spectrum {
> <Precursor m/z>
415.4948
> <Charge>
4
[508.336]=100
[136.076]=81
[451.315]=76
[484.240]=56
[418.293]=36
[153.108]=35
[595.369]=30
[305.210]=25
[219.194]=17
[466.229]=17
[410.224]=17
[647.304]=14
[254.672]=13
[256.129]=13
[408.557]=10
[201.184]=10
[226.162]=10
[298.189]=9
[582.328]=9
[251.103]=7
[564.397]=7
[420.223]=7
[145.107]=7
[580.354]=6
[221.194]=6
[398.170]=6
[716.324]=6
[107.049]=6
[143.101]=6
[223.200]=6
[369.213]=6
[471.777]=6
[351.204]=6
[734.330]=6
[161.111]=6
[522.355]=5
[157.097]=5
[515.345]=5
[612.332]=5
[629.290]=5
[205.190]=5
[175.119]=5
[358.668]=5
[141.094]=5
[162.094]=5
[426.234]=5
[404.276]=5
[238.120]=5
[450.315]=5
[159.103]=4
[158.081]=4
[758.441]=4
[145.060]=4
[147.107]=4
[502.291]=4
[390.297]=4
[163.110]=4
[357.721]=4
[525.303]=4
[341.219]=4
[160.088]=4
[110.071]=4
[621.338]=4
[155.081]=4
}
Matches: {"[+304.2054]-LPGTIDYSGK[+304.2054]": 0.99}
Elemental formula: C61[13C]14H123N17[15N]2O22
Monoisotopic mass: 1657.9500 Da
Error: +0.0 ppm
Intensity explained: 63%
Bonds covered: 6 of 9
Marked peaks: 136.076 (imm(Y)) | 145.060 (int. SG) | 155.081 (int. PG) | 226.162 (y1²⁺) | 251.103 (int. YS) | 254.672 (y2²⁺) | 256.129 (int. PGT) | 298.189 (y3²⁺) | 305.210 (cleaved tag) | 369.213 (int. PGTI) | 390.297 (a1) | 418.293 (b1) | 451.315 (y1) | 484.240 (int. PGTID) | 508.336 (y2) | 515.345 (b2) | 595.369 (y3) | 612.332 (y9-H2O²⁺) | 621.338 (y9²⁺) | 647.304 (int. PGTIDY) | 758.441 (y4)

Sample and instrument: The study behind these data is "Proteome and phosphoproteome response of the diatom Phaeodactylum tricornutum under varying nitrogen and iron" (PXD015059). The sample under study is from Phaeodactylum tricornutum. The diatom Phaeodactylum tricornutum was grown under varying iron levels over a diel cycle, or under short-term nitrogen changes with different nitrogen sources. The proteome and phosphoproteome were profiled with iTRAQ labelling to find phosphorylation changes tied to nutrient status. The sample: material: cells. Protease used: trypsin. The mass spectrometer used for acquisition was LTQ Orbitrap Velos.